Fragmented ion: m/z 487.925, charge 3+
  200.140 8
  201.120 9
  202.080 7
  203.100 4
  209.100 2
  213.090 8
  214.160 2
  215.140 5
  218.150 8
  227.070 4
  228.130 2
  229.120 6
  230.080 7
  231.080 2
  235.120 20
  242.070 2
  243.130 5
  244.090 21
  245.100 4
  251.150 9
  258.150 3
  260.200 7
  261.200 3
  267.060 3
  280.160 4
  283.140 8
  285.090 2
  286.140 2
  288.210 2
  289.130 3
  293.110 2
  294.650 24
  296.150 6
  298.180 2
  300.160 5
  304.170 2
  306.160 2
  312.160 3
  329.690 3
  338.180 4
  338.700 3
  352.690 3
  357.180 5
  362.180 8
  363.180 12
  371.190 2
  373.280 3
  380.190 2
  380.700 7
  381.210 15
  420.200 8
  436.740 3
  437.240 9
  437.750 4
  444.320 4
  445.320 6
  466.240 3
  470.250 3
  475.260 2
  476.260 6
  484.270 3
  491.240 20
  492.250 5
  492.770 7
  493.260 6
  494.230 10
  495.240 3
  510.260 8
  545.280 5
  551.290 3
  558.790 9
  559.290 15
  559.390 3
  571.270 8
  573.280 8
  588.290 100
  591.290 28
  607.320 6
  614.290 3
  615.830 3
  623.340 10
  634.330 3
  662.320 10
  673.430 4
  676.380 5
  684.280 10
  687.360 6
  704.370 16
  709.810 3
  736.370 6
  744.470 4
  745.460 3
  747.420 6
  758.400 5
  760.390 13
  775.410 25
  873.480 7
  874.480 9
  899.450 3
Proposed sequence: PHQIDIAVPANMR - firm
Formula: C63H104N20O18S
Bonds covered: 10 of 12
Species: Rattus norvegicus
Neutral mass: 1460.753 Da
Order not shown by the fragments: P1-H2, M12-R13
Matched peaks:
| m/z | ion |
|---|---|
| 306.160 | y2 |
| 420.200 | y3 |
| 491.240 | y4 |
| 588.290 | y5 |
| 294.650 | y5^2+ |
| 687.360 | y6 |
| 758.400 | y7 |
| 235.120 | b2 |
| 363.180 | b3 |
| 476.260 | b4 |
| 591.290 | b5 |
| 296.150 | b5^2+ |
| 704.370 | b6 |
| 352.690 | b6^2+ |
| 775.410 | b7 |
| 874.480 | b8 |
| 289.130 | y2-17 |
| 571.270 | y5-17 |
| 286.140 | y5-17^2+ |
| 371.190 | y7-17^2+ |
| 573.280 | b5-18 |
| 676.380 | a6 |
| 747.420 | a7 |
| 229.120 | int(ID) |
| 283.140 | int(PAN) |
| 357.180 | int(QID) |

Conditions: The sample is from Rattus norvegicus. Cleavage enzyme: trypsin. Mass spectrometer: Q Exactive HF-X.